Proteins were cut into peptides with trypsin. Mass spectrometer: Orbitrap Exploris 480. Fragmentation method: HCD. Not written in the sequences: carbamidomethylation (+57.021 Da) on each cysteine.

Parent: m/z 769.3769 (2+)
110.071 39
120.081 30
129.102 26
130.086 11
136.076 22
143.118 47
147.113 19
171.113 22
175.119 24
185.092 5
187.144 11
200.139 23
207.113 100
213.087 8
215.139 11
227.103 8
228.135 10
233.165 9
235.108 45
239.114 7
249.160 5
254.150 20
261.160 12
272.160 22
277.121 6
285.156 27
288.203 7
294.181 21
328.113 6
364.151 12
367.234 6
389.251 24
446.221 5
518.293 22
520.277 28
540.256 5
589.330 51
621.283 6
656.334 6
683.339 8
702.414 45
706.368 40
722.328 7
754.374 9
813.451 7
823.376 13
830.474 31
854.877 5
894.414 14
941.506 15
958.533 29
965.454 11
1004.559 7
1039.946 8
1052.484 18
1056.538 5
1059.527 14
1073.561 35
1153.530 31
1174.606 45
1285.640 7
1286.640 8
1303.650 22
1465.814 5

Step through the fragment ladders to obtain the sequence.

The uncharged mass of the precursor at m/z 769.3769 (2+) is 1536.739 Da.

The y series goes from the C-terminus, and its starting value is water plus a proton (19.018):
y1 175.119: +156.101 = R
y2 288.203: +113.084 = L/I
y3 389.251: +101.048 = T
y4 518.293: +129.042 = E
y5 589.330: +71.037 = A
y6 702.414: +113.084 = L/I
y7 830.474: +128.060 = Q
y8 958.533: +128.059 = Q
y9 1073.561: +115.028 = D
y10 1174.606: +101.045 = T
y11 1303.650: +129.044 = E
What is left from the last y ion to MH+: 234.10 = a gap consistent with A + Y, or F + S, or H + P

Reading the b ions from the N-terminus, with a proton (1.007) as the start:
b2 235.108: +234.101 = a gap consistent with A + Y, or F + S, or H + P
b3 364.151: +129.043 = E

Result: [gap 234.101]ETDQQLAETLR, incomplete where a mass is shown. Any L could be I.

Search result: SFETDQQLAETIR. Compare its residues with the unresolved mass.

234.101 = SF (calculated 234.100)
Total: 1536.742 Da calculated, 1536.739 Da from the precursor.

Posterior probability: 0.99
Assigned peaks:
120.081 → imm F
175.119 → y1
187.144 → TI-CO internal
207.113 → a2
215.139 → TI internal
235.108 → b2
277.121 → FE internal
288.203 → y2
364.151 → b3
389.251 → y3
518.293 → y4
589.330 → y5
702.414 → y6
813.451 → y7-NH3
830.474 → y7
941.506 → y8-NH3
958.533 → y8
1056.538 → y9-NH3
1073.561 → y9
1174.606 → y10
1285.640 → y11-H2O
1286.640 → y11-H2O iso1
1303.650 → y11